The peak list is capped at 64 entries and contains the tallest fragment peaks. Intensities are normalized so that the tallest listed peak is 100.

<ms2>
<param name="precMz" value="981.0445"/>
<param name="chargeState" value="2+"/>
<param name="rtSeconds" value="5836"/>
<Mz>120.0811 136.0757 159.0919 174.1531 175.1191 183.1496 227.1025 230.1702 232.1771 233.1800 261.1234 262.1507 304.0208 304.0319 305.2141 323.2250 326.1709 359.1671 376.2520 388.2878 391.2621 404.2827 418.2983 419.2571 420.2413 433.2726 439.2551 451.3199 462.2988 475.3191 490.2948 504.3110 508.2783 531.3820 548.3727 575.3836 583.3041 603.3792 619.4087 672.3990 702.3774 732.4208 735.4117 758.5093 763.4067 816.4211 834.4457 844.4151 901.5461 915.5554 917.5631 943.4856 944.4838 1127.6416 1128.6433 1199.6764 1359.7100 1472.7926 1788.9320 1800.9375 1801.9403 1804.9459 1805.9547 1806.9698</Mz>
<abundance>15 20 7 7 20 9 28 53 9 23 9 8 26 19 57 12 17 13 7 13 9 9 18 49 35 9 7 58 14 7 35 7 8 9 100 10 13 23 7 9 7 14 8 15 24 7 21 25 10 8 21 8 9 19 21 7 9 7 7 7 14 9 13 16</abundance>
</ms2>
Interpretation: (+304.21)-NALC(+57.02)APEVISLINSR (0.99)
Monoisotopic mass: 1960.0736 Da
Mass error: +0.4 ppm
Backbone bonds with an ion: 8 of 14
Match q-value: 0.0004
Measured neutral mass: 1960.074 Da
Order not shown by the fragments: P6-E7, V8-N13
Peak identities: y1 175.1191, y2 262.1507, y8 901.5461, y10 1127.6416, b1 419.2571, b2 490.2948, b3 603.3792, b4 763.4067, b5 834.4457, y3-NH3 359.1671, a1 391.2621, a2 462.2988, a3 575.3836, a4 735.4117, int PEV 326.1709, int PEVI 439.2551, whole tag 305.2141, y10 isotope 1128.6433

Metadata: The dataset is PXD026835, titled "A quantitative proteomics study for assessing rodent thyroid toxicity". Sample from Rattus norvegicus. Experimental condition: strain: Wistar (RjHan:WI), male; material: liver; fraction: 1. The sample was digested using trypsin. Instrument used: Q Exactive HF. Fragmentation used: HCD.